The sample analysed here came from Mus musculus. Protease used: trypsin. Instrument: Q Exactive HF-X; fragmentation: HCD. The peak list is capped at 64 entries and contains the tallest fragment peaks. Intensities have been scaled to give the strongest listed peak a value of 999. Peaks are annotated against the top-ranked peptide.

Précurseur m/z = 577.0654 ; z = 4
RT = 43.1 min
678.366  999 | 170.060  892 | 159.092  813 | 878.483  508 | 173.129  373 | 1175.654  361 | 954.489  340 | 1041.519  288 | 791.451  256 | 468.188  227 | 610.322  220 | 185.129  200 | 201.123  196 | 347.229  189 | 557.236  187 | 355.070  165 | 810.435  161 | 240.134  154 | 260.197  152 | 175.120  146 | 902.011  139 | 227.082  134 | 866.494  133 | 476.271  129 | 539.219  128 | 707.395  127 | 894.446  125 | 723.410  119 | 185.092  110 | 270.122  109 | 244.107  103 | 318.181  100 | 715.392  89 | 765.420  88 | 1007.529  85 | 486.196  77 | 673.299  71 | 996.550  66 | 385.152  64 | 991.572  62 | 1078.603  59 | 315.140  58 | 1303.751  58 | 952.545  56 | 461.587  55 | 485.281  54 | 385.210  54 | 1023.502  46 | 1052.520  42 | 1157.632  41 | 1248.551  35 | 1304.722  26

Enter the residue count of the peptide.
Residues: 22.

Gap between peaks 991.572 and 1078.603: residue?
They sit 87.031 apart, and that matches serine (S) (residue mass 87.032).

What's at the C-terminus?
The residue is lysine (K).

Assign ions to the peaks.
260.197,y2
347.229,y3
476.271,y4
678.366,y6
791.451,y7
878.483,y8
991.572,y9
1078.603,y10
1175.654,y11
1303.751,y12
866.494,y16 2+
902.011,y17 2+
952.545,y18 2+
244.107,b2
315.140,b3
1157.632,y11-H2O
185.092,int PS
385.210,int PSIS
159.092,immonium W

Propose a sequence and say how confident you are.
WGASTAATQKKPSISITTESLK
Confidence: 99%
Likely co-fragmented peptide: LSGSSLGSFTAK, charge 2, m/z 577.81; its peaks: b2 201.123, y6 610.322, y8 810.435, y10 954.489, y11 1041.519